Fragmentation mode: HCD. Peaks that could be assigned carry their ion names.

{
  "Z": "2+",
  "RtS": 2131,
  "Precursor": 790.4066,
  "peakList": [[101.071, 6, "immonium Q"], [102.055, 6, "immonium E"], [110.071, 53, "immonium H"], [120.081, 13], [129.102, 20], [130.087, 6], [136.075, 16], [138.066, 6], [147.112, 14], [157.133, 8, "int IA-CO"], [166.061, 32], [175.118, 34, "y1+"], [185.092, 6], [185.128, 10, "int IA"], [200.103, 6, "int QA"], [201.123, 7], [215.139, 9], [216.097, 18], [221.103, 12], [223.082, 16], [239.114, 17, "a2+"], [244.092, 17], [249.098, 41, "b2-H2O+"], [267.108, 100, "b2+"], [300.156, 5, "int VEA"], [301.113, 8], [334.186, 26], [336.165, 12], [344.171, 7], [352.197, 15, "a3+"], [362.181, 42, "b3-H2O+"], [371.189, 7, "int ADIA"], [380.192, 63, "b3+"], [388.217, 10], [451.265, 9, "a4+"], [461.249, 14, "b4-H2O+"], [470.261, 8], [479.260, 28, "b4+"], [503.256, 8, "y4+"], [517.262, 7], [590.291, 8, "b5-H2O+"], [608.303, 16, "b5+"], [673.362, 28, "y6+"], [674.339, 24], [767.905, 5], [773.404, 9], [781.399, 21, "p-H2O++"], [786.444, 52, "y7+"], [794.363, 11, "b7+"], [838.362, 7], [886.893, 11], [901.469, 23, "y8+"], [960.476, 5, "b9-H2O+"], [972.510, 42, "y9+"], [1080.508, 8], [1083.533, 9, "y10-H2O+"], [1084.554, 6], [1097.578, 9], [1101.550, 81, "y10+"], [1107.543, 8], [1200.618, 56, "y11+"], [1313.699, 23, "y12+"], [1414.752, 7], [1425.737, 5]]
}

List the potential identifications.
1. HELVEADIAVQAER (very high, 99%)

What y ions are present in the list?
y1, y4, y6, y7, y8, y9, y10, y11 and y12.

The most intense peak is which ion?
The signal at m/z 267.108 corresponds to b2+, namely the first 2 residues (HE), charge 1+.

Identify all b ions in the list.
b2, b3, b4, b5 and b7.

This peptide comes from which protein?
Spectrin beta chain, non-erythrocytic 2 (SPTBN2, O15020), residues 573 to 586.